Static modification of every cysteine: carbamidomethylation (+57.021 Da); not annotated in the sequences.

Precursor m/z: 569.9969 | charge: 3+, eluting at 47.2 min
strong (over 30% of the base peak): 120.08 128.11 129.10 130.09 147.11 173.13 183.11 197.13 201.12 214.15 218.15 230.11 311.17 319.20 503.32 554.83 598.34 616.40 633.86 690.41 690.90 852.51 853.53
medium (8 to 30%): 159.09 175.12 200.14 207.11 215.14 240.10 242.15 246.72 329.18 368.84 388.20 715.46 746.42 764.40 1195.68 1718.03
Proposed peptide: VTQLASGAQHVLALTAK
Reliability: near certain
Molecular formula: C75H130N22O23
Calculated mass: 1706.9679 Da
Backbone bonds with an ion: 12 of 16
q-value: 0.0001
Protein match: RCC1-like domain-containing protein (ASPBRDRAFT_38459, A0A1L9UWJ0)
Position in protein: 267-283
Protein's organism: Aspergillus brasiliensis
Fragment assignments:
129.10  y1-H2O
130.09  y1-NH3
147.11  y1
173.13  a2
183.11  b2-H2O
197.13  internal LT-H2O
200.14  y2-H2O
201.12  b2
214.15  internal QL-CO
215.14  internal LT
218.15  y2
230.11  internal TQ
242.15  internal QL
311.17  b3-H2O
319.20  y3
329.18  b3
503.32  y5
554.83  y11^2
598.34  y12^2
616.40  y6
633.86  y13^2
690.41  y14^2
715.46  y7
852.51  y8
1195.68  y12

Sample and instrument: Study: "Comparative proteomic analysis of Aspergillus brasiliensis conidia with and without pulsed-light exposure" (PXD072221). The sample was sourced from Aspergillus brasiliensis CBS 101740. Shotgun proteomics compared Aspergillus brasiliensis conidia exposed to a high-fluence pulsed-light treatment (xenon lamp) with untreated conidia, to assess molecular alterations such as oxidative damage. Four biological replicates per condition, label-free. The protease here was trypsin. Tandem mass spectra were obtained on Q Exactive HF.